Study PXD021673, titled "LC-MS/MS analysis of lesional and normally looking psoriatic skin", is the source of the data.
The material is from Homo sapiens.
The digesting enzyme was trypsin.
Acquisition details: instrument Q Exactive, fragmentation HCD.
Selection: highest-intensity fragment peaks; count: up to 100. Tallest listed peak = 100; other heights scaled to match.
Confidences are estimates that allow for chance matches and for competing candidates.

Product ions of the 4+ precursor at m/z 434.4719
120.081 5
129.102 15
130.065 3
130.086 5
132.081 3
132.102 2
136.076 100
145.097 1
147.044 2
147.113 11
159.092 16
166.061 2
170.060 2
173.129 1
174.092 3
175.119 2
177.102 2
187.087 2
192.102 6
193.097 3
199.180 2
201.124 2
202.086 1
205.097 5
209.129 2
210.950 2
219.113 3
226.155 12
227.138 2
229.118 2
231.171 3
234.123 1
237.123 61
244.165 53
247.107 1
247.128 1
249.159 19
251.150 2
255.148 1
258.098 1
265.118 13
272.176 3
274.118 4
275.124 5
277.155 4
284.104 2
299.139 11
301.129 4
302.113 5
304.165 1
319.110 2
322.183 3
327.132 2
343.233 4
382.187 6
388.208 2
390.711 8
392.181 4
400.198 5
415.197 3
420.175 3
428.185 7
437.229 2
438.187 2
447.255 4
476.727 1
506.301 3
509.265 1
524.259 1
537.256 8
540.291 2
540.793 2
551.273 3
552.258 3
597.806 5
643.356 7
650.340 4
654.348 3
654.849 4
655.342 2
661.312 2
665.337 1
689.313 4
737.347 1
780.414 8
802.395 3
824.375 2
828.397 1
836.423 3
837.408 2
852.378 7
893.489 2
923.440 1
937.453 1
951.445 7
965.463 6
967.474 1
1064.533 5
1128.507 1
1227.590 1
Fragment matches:
m/z 136.08: immonium Y
m/z 237.12: a_2
m/z 244.17: y_2
m/z 249.16: internal YL-CO
m/z 159.09: immonium W
m/z 129.10: y_1-H2O
m/z 265.12: b_2
m/z 226.16: y_2-H2O
m/z 299.14: internal YY-CO
m/z 147.11: y_1
m/z 390.71: y_6^2+
m/z 780.41: y_6
m/z 537.26: internal HHYV
m/z 428.19: b_3
m/z 643.36: y_5
m/z 597.81: y_9^2+
m/z 400.20: internal HYV
m/z 275.12: internal HH
m/z 302.11: internal DW
m/z 130.09: y_1-NH3
m/z 274.12: internal DW-CO
m/z 301.13: internal HY
m/z 392.18: internal YLD
m/z 277.16: internal YL
m/z 447.26: y_7^2+
m/z 343.23: y_3
m/z 654.85: y_10^2+ M+1
m/z 654.35: y_10^2+
m/z 506.30: y_4
m/z 552.26: internal DWIH
m/z 415.20: internal LDW
m/z 322.18: y_5^2+
m/z 551.27: internal IHHY
m/z 251.15: internal IH
m/z 540.79: y_8^2+ M+1
m/z 540.29: y_8^2+
m/z 438.19: internal HHY
m/z 201.12: internal LD-CO
m/z 327.13: internal YY
m/z 227.14: y_2-NH3
m/z 437.23: internal WIH
m/z 388.21: internal IHH
m/z 229.12: internal LD
m/z 737.35: b_11-H2O^2+
m/z 247.11: b_2-H2O
m/z 937.45: b_7-H2O
m/z 247.13: internal HH-CO
First choice: TYYLDWIHHYVPK (99%)
Modified residues: none
Formula: C86H115N19O20
Mass error: +1.1 ppm
Intensity explained: 77%
Cleavages seen: 11 of 12
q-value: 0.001
Measured neutral mass: 1733.858 Da
Order not shown by the fragments: T1-Y2